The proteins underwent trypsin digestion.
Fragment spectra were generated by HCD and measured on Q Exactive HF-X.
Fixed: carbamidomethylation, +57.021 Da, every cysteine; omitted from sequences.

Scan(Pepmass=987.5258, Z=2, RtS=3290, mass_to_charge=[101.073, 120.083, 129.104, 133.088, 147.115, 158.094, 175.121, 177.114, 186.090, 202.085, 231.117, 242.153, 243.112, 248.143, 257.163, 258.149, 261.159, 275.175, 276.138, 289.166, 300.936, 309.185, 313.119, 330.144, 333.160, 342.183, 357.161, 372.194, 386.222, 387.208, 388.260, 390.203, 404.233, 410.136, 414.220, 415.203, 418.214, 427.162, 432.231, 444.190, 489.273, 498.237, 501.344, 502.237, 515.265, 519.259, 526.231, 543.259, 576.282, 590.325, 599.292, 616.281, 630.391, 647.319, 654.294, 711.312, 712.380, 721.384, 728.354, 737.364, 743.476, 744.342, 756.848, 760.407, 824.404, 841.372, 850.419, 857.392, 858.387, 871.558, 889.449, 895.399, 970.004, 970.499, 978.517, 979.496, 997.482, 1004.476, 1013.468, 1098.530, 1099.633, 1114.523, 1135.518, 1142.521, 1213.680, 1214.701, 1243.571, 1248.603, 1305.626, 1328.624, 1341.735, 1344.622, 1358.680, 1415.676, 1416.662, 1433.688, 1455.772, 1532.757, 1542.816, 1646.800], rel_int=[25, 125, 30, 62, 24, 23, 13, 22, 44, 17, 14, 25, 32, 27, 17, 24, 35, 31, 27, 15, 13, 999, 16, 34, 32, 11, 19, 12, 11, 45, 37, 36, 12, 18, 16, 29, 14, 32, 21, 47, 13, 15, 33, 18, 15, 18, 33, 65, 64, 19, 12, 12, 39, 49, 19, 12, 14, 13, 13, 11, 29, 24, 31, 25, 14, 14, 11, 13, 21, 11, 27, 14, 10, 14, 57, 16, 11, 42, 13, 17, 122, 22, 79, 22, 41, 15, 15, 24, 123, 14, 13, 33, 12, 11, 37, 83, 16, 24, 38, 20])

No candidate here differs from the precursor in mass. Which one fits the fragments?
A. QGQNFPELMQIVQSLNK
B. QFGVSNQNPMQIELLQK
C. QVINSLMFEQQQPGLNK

B fits best. Count of matched b and y ions: 3 for A, 15 for B and 2 for C.

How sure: very strong
Fragment assignments: y1 = 147.115, y2 = 275.175, y3 = 388.260, y4 = 501.344, y5 = 630.391, y6 = 743.476, y9 = 1099.633, y10 = 1213.680, y11 = 1341.735, y12 = 1455.772, y13 = 1542.816, b2 = 276.138, b3 = 333.160, b4 = 432.231, b5 = 519.259, y1-H2O = 129.104, y2-H2O = 257.163, y2-NH3 = 258.149, b4-H2O = 414.220, b4-NH3 = 415.203, b5-NH3 = 502.237, b6-NH3 = 616.281, b7-NH3 = 744.342, b8-NH3 = 858.387, a1 = 101.073, a2 = 248.143, a4 = 404.233, p-H2O++ = 978.517, int(SNQ) = 330.144, int(SNQN) = 444.190, int(PMQIE) = 599.292, int(PMQIEL) = 712.380, imm. F = 120.083